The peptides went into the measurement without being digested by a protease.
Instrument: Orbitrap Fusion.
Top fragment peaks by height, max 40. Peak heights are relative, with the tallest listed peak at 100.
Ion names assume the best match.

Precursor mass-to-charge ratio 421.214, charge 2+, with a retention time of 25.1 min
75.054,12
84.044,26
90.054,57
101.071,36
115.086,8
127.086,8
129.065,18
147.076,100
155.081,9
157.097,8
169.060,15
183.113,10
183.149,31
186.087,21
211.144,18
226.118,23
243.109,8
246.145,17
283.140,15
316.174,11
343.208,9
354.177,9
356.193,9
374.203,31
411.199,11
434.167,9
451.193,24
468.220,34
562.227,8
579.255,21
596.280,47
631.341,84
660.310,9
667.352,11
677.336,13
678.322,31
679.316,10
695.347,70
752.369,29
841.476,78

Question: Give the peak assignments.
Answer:
90.054	y1 +A
147.076	y2 +G
246.145	y3 +V
374.203	y4 +Q
186.087	b2 +GQ
243.109	b3 +G
468.220	b5 +PQ
596.280	b6 +Q
695.347	b7 +V
752.369	b8 +G
129.065	y2-H2O
356.193	y4-H2O
169.060	b2-NH3
451.193	b5-NH3
579.255	b6-NH3
677.336	b7-H2O
678.322	b7-NH3
667.352	a7
127.086	GP-CO internal
155.081	GP internal
157.097	VG internal
226.118	PQ internal
283.140	QGP internal
354.177	PQQ internal
411.199	QGPQ internal
84.044	immonium Q-NH3
101.071	immonium Q

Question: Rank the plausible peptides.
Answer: GQGPQQVGA - almost certain, 99%